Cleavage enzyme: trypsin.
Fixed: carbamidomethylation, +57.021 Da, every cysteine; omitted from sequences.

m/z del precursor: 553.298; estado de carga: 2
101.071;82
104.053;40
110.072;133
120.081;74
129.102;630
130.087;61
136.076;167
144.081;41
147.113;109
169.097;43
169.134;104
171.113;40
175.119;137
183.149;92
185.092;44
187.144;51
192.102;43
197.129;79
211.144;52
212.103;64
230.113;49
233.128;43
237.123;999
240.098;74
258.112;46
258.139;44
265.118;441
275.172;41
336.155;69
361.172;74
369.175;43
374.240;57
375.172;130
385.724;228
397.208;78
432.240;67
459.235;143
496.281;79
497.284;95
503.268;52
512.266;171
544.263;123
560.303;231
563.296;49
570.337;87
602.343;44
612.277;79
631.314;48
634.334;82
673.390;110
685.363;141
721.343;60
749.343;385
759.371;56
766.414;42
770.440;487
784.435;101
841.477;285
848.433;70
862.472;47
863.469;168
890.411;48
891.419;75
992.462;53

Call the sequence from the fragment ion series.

Neutral precursor mass: 1104.581 Da, from m/z 553.298 at charge 2+.

y ions read from the C-terminal end; the starting point is water plus a proton (19.018):
y1 147.113: +128.095 = K
y2 275.172: +128.059 = Q
y3 374.240: +99.068 = V
y? 560.303: +186.063 = a gap, perhaps W, or A + D, or E + G
y? 673.390: +113.087 = L/I
y? 770.440: +97.050 = P
y? 841.477: +71.037 = A
Remainder from the last y ion to MH+: 264.11 = a gap, perhaps T + Y

b ions: N-terminus first, starting mass one proton (1.007):
b2 265.118: +264.111 = a gap, perhaps T + Y
b3 336.155: +71.037 = A

Combined: [gap 264.111]APL[gap 186.063]VQK. These steps give only the mass of each gap. Leu and Ile weigh the same, so both are written L.

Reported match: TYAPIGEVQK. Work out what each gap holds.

TY accounts for the 264.111 gap (calc. 264.111).
GE accounts for the 186.063 gap (calc. 186.064).
The whole peptide comes to 1104.582 Da, against 1104.581 measured.

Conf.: near certain
Assignments: imm(Q) at 101.07, y1-H2O at 129.10, y1-NH3 at 130.09, imm(Y) at 136.08, y1 at 147.11, AP internal at 169.10, IG internal at 171.11, PI-CO internal at 183.15, PI internal at 211.14, a2 at 237.12, b2 at 265.12, y2 at 275.17, b3 at 336.16, y3 at 374.24, y7^2 at 385.72, PIGE internal at 397.21, y5 at 560.30, y6 at 673.39, y7 at 770.44, y8 at 841.48